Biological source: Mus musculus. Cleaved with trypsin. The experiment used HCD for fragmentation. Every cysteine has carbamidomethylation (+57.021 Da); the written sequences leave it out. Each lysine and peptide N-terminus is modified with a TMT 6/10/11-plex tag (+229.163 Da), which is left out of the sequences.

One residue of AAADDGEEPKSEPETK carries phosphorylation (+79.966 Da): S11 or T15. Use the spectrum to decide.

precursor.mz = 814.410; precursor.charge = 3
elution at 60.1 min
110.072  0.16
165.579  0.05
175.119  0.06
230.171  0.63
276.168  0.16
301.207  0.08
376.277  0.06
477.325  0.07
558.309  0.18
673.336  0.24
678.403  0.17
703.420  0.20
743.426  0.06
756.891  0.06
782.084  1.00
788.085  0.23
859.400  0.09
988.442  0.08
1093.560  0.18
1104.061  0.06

Supporting ion data: y2 at 477.325 and y4 at 703.420. Fit: S11, not T15. The modification resides on S11; written in full, AAADDGEEPKS[+79.9663]EPETK.

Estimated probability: 99%
Fragment annotation:
m/z 230.171: intact tag
m/z 301.207: b1
m/z 376.277: y1
m/z 477.325: y2
m/z 558.309: b4
m/z 673.336: b5
m/z 678.403: y8-H3PO4++
m/z 703.420: y4
m/z 859.400: b7
m/z 988.442: b8